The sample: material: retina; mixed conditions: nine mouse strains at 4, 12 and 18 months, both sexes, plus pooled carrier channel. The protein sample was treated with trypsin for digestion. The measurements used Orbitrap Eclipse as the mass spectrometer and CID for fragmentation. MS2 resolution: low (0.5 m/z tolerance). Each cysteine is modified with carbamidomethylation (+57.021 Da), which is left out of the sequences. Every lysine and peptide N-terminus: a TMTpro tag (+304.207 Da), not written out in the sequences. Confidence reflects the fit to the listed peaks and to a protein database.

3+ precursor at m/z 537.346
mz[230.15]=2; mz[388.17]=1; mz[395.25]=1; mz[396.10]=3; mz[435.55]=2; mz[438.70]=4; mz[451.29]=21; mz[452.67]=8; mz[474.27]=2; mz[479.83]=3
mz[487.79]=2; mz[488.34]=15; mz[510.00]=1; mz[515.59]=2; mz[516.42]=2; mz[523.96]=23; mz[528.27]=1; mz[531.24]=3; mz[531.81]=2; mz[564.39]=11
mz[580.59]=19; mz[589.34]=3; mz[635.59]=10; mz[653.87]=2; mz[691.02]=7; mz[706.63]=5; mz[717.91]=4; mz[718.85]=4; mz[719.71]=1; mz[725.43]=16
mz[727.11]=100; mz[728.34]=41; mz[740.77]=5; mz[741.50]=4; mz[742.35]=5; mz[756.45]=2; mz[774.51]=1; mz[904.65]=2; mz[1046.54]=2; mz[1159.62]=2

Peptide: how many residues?
Its length is 10 residues.

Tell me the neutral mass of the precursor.
Using (m/z − 1.00728) × 3, the mass is 1609.016 Da.

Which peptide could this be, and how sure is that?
{"RSGVSLAALK": 0.99}

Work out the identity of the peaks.
451.29 is y1, 564.39 is y2, 635.59 is y3, 706.63 is y4, 396.10 is b5^2, 452.67 is b6^2, 488.34 is b7^2, 1046.54 is b8, 523.96 is b8^2, 580.59 is b9^2